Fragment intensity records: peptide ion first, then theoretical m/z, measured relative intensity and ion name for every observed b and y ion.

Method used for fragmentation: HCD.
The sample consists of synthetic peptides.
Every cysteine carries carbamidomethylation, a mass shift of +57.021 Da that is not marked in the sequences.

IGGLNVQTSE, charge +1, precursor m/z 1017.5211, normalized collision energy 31
148.060	50	y1
171.113	30	b2
228.134	240	b3
235.092	60	y2
336.140	80	y3
341.218	110	b4
455.261	440	b5
464.199	390	y4
554.330	999	b6
563.267	130	y5
677.310	90	y6
682.388	549	b7
783.436	270	b8
790.394	20	y7
847.416	60	y8
870.468	90	b9
904.437	50	y9

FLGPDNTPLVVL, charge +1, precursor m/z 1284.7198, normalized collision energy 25
330.239	20	y3
530.261	50	b5
540.376	729	y5
641.423	130	y6
644.304	80	b6
745.352	999	b7
755.466	40	y7
842.404	50	b8
955.488	260	b9
967.546	180	y9
1024.567	500	y10
1054.557	969	b10
1137.651	20	y11
1153.625	779	b11

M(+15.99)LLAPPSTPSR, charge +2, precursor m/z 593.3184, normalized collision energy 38
175.119	40	y1
261.127	500	b2
322.672	60	y6 2+
359.204	70	y3
371.198	110	y7 2+
374.211	509	b3
460.251	20	y4
547.283	50	y5
644.336	180	y6
741.389	999	y7
812.426	470	y8
925.510	320	y9
1038.594	20	y10

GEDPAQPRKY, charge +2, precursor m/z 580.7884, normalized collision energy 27
187.071	80	b2
302.098	110	b3
399.151	20	b4
430.243	999	y7 2+
470.188	40	b5
487.756	280	y8 2+
552.278	20	y9 2+
563.330	360	y4
598.247	120	b6
691.389	90	y5
762.426	60	y6
851.401	20	b8
859.478	230	y7
974.505	70	y8

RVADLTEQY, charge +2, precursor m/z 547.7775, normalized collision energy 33
182.081	470	y1
256.177	10	b2
310.140	100	y2
327.214	60	b3
328.690	30	b6 2+
442.241	689	b4
555.325	539	b5
656.373	679	b6
785.415	999	b7
913.474	460	b8

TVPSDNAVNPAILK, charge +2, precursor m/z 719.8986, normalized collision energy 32
147.113	120	y1
201.123	120	b2
260.197	220	y2
373.281	70	y3
444.318	20	y4
541.371	310	y5
619.841	999	y12 2+
655.414	320	y6
754.482	290	y7
825.519	140	y8
939.562	120	y9
1054.589	210	y10
1141.621	300	y11
1238.674	250	y12

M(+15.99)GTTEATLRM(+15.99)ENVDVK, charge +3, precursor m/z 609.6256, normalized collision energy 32
147.113	360	y1
205.064	430	b2
246.181	999	y2
306.112	80	b3
361.208	80	y3
460.277	20	y4
503.753	20	y8 2+
560.295	50	y9 2+
574.320	30	y5
610.819	140	y10 2+
646.337	310	y11 2+
703.362	20	y6
710.859	230	y12 2+
761.383	460	y13 2+
811.906	150	y14 2+
840.417	220	y15 2+
850.398	20	y7
977.472	10	b9

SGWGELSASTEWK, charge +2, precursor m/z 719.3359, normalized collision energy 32
145.061	70	b2
147.113	160	y1
331.140	290	b3
333.192	569	y2
388.162	380	b4
462.235	150	y3
517.204	170	b5
563.282	230	y4
630.288	80	b6
647.309	50	y11 2+
650.314	360	y5
717.320	20	b7
721.352	420	y6
788.357	20	b8
808.384	999	y7
921.468	659	y8
1050.510	260	y9
1107.532	969	y10
1293.611	30	y11